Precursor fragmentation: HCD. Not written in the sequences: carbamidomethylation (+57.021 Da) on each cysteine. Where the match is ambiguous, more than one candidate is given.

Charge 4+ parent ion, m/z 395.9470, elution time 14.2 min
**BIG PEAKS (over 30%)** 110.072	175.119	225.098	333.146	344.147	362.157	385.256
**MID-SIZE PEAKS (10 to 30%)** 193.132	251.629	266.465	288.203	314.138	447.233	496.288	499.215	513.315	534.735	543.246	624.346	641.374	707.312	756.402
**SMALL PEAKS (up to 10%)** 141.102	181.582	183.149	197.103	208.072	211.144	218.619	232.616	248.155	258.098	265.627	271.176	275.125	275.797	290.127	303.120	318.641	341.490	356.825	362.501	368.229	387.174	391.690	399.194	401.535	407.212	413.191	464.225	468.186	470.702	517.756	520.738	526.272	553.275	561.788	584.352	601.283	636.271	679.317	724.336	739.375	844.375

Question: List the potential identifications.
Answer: SHHPAASHDGAQPLR [high, 99%]

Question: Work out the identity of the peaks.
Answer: 110.072 [immonium H], 175.119 [y(1)], 181.582 [b(3)²⁺], 183.149 [PL-CO internal], 193.132 [y(3)²⁺], 197.103 [a(2)], 211.144 [PL internal], 225.098 [b(2)], 265.627 [b(5)²⁺], 271.176 [y(2)-NH3], 275.125 [HH internal], 275.797 [b(8)³⁺], 288.203 [y(2)], 314.138 [b(9)³⁺], 333.146 [b(10)³⁺], 344.147 [b(3)-H2O], 356.825 [b(11)³⁺], 362.157 [b(3)], 368.229 [y(3)-NH3], 385.256 [y(3)], 391.690 [p-NH3⁴⁺], 407.212 [y(12)³⁺], 413.191 [b(8)²⁺], 447.233 [y(8)²⁺], 464.225 [PAASH internal], 470.702 [b(9)²⁺], 496.288 [y(4)-NH3], 499.215 [b(10)²⁺], 513.315 [y(4)], 517.756 [y(10)-NH3²⁺], 526.272 [y(10)²⁺], 534.735 [b(11)²⁺], 553.275 [y(11)-NH3²⁺], 561.788 [y(11)²⁺], 584.352 [y(5)], 601.283 [b(6)], 624.346 [y(6)-NH3], 641.374 [y(6)], 739.375 [y(7)-NH3], 756.402 [y(7)]

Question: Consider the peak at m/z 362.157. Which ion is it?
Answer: The signal at m/z 362.157 corresponds to b(3), namely the first 3 residues (SHH), charge 1+.